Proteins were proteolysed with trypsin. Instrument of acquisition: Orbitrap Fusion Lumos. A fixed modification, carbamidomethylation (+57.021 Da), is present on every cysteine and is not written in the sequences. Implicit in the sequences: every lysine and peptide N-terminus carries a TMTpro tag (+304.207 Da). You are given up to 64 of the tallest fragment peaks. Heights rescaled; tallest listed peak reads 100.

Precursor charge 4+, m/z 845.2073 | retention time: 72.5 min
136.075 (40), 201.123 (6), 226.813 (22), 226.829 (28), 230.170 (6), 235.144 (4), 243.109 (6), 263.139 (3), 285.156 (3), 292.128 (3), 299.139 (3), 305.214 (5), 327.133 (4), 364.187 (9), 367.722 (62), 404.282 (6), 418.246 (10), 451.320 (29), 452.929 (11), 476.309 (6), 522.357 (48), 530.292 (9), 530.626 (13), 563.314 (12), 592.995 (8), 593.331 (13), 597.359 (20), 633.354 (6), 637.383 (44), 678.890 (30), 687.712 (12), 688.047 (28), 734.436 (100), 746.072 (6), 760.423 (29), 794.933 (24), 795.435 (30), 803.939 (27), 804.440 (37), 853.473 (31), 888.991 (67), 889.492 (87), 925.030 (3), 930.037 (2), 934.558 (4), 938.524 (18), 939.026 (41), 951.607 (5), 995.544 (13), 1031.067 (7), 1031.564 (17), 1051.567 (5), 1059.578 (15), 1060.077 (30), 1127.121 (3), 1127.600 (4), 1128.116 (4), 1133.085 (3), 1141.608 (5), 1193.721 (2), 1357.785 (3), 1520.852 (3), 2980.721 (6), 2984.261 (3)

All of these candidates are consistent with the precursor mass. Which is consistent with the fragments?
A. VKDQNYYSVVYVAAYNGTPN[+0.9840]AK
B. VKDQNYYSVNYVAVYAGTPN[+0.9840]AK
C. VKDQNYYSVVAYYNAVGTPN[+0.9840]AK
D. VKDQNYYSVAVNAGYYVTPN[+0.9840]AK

Choice D, VKDQNYYSVAVNAGYYVTPN[+0.9840]AK. Matching the b and y ions to the spectrum gives 15 for A, 15 for B, 16 for C and 21 for D.

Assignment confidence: high, 99%
Annotation: 451.320 = y1; 522.357 = y2; 637.383 = y3; 734.436 = y4; 367.722 = y4^2; 418.246 = y5^2; 934.558 = y6; 404.282 = b1; 951.607 = b3; 476.309 = b3^2; 1193.721 = b5; 597.359 = b5^2; 678.890 = b6^2; 760.423 = b7^2; 803.939 = b8^2; 853.473 = b9^2; 888.991 = b10^2; 938.524 = b11^2; 995.544 = b12^2; 1031.067 = b13^2; 1059.578 = b14^2; 794.933 = b8-18^2; 201.123 = VT internal; 235.144 = YV-28 internal; 243.109 = QN internal; 263.139 = YV internal; 285.156 = AVN internal; 292.128 = AGY internal; 299.139 = YY-28 internal; 327.133 = YY internal; 364.187 = YVT internal; 136.075 = imm(Y); 305.214 = intact tag; 795.435 = b8-18^2+i; 804.440 = b8^2+i; 889.492 = b10^2+i; 1031.564 = b13^2+i; 1060.077 = b14^2+i